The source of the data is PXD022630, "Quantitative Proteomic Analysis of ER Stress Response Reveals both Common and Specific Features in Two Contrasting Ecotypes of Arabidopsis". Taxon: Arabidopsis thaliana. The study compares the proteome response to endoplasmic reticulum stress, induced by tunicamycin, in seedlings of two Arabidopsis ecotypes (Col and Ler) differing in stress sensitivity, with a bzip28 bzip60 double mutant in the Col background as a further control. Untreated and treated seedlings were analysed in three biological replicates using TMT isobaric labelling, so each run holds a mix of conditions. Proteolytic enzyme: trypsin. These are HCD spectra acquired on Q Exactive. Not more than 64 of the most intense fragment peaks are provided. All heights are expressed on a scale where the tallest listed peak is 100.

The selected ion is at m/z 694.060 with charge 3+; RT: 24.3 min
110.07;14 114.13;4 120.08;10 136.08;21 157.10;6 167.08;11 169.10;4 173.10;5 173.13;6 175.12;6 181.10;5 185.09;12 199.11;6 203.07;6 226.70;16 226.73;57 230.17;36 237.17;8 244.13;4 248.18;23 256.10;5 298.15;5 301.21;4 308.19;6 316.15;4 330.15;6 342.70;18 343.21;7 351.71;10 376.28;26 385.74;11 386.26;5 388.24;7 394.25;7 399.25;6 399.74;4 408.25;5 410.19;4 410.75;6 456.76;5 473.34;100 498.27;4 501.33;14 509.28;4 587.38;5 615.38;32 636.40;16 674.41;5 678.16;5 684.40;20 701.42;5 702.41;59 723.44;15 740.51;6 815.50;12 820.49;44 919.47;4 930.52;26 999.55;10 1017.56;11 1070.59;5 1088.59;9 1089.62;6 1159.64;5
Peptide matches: {"[TMT6plex]-ASINSIDSAATPSYPK[TMT6plex]": "99%"}
Chemical formula: C86[13C]8H152N20[15N]2O30
Backbone bonds with an ion: 15 of 15
Peptide ends: one end was not made by the enzyme
Fragment assignments: 376.28 is y1+, 473.34 is y2+, 237.17 is y2++, 636.40 is y3+, 723.44 is y4+, 820.49 is y5+, 410.75 is y5++, 301.21 is b1+, 388.24 is b2+, 501.33 is b3+, 615.38 is b4+, 702.41 is b5+, 815.50 is b6+, 930.52 is b7+, 1017.56 is b8+, 1088.59 is b9+, 1159.64 is b10+, 684.40 is b5-H2O+, 999.55 is b8-H2O+, 1070.59 is b9-H2O+, 587.38 is a4+, 674.41 is a5+, 157.10 is PS-CO internal, 167.08 is PS-H2O internal, 173.10 is AT internal, 181.10 is TP-H2O internal, 185.09 is PS internal, 199.11 is TP internal, 203.07 is DS internal, 244.13 is AAT internal, 298.15 is SID-H2O internal, 316.15 is SID internal, 136.08 is Y immonium, 230.17 is whole tag